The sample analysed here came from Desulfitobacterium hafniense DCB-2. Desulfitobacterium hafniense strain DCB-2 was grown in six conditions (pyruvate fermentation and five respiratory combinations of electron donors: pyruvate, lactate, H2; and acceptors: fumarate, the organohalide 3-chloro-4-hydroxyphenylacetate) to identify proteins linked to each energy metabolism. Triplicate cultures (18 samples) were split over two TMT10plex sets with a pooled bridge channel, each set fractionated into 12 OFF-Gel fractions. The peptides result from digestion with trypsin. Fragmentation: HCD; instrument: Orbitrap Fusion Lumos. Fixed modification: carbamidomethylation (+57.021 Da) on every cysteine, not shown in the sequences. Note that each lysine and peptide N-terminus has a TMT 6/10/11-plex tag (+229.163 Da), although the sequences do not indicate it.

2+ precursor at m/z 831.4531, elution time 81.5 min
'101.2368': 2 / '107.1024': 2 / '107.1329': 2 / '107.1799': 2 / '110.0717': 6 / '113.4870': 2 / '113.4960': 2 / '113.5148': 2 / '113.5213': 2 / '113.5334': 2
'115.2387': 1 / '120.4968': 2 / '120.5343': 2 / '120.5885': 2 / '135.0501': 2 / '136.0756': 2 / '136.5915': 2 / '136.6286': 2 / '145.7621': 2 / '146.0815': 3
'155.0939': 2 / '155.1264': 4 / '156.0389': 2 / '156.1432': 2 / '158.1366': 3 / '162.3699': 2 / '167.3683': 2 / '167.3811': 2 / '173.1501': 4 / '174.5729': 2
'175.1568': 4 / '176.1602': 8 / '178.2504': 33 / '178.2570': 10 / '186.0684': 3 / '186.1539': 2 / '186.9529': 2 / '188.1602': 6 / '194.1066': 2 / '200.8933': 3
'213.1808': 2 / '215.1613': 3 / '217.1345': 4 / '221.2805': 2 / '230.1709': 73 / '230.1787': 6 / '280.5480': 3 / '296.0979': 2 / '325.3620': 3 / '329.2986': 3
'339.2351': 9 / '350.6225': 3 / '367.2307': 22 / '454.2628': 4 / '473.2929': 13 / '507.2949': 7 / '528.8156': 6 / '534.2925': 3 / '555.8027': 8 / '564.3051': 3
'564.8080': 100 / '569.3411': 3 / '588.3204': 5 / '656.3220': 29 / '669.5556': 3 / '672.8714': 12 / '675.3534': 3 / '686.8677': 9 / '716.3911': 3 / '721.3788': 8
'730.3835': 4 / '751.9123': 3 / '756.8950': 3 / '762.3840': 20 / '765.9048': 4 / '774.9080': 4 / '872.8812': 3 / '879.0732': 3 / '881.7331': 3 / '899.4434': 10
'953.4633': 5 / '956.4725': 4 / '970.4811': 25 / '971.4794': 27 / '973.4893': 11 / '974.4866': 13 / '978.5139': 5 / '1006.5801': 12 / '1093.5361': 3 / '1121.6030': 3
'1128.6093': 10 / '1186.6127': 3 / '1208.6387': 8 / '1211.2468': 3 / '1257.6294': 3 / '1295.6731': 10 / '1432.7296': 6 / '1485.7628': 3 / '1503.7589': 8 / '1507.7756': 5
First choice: HSSDKDPFSAL, probability 0.99
Chemical formula: C68[13C]8H118N16[15N]2O23
Mass error: +5.4 ppm
Matched intensity: 47%
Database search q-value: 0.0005
Precursor neutral mass: 1660.892 Da
Stretches of unproven order: P7-F8
Fragment ions:
534.2925 y5
1006.5801 y7 +KD
1121.6030 y8 +D
1208.6387 y9 +S
1295.6731 y10 +S
367.2307 b1 +H
454.2628 b2 +S
656.3220 b4 +SD
507.2949 b5++ +K
1128.6093 b6 +D
564.8080 b6++
686.8677 b8++ +PF
730.3835 b9++ +S
765.9048 b10++ +A
555.8027 b6-H2O++
721.3788 b9-H2O++
756.8950 b10-H2O++
339.2351 a1
588.3204 int DKD
675.3534 int SDKD
110.0717 H immonium
230.1709 intact tag